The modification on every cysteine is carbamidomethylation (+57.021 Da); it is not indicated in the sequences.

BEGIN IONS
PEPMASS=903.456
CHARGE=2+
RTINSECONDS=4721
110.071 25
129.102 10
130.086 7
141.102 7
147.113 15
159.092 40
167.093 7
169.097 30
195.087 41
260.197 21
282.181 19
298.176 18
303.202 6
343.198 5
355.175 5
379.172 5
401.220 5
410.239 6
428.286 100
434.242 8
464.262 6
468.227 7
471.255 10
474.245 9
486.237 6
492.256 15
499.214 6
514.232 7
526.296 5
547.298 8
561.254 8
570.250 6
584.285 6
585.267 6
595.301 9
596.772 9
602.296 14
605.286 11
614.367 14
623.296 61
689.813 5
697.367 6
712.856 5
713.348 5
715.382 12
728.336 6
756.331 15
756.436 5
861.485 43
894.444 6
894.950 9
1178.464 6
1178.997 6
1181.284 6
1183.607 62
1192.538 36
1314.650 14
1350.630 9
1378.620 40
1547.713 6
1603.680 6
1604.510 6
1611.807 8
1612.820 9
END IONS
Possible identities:
#1 HGPSLMPGGSEAAWPAIK (prob. 99%)
From protein: 6-phosphogluconate dehydrogenase, decarboxylating (A0A0F7SL06)
Assigned peaks: [(110.071, "imm. H"), (129.102, "y1-H2O"), (130.086, "y1-NH3"), (141.102, "int. PA-CO"), (147.113, "y1"), (159.092, "imm. W"), (167.093, "a2"), (169.097, "int. PA"), (195.087, "b2"), (260.197, "y2"), (282.181, "int. PAI"), (298.176, "int. PSL"), (355.175, "int. AWP"), (379.172, "b4"), (428.286, "y4"), (464.262, "a5"), (474.245, "b5-H2O"), (492.256, "b5"), (499.214, "int. PGGSEA"), (561.254, "b12(2+)"), (595.301, "a6"), (596.772, "b13(2+)"), (605.286, "b6-H2O"), (614.367, "y5"), (623.296, "b6"), (689.813, "b14(2+)"), (756.436, "y7"), (894.444, "precursor-H2O(2+)"), (894.950, "precursor-H2O(2+) iso1"), (1183.607, "y12"), (1192.538, "b13"), (1314.650, "y13"), (1350.630, "a14"), (1378.620, "b14"), (1611.807, "y16"), (1612.820, "y16 iso1")]

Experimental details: In terms of species, the sample is from Phaffia rhodozyma. The proteins had been digested by trypsin. The peptide ions were fragmented by HCD; the mass spectrometer was Q Exactive HF-X.